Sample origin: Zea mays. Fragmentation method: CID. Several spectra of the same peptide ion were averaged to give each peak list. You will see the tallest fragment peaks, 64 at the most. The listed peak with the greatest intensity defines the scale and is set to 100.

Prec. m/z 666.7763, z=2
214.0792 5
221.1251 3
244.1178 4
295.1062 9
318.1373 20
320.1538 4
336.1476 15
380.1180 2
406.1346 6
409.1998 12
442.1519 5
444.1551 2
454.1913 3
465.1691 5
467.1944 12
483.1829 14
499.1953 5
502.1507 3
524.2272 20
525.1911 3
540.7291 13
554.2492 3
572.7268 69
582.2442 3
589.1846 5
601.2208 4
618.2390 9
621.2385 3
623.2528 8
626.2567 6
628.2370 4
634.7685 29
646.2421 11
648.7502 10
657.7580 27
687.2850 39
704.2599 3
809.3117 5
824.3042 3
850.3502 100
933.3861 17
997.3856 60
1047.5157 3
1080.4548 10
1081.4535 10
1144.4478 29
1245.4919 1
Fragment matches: 409.1998 y3, 524.2272 y4, 687.2850 y5, 850.3502 y6, 997.3856 y7, 499.1953 y7 2+, 1144.4478 y8, 572.7268 y8 2+, 1245.4919 y9, 623.2528 y9 2+, 336.1476 b3, 483.1829 b4, 646.2421 b5, 809.3117 b6, 933.3861 y7-CH4SO, 467.1944 y7-CH4SO 2+, 1080.4548 y8-CH4SO, 540.7291 y8-CH4SO 2+, 318.1373 b3-H2O, 465.1691 b4-H2O, 582.2442 b5-CH4SO, 628.2370 b5-H2O, 634.7685 precursor-CH4SO 2+, 657.7580 precursor-H2O 2+, 295.1062 FM[Oxidation] internal, 442.1519 YYD internal, 589.1846 M[Oxidation]YYD internal, 1081.4535 y8-CH4SO 13C
Likeliest peptide: STFM[Oxidation]YYDFDK [0.99]
Modified residues: oxidation on M4 | Elemental formula: C62H81N11O20S | Theoretical neutral mass: 1331.5380 Da | Intensity explained: 88% | Order not fixed by the main ion series: F8-K10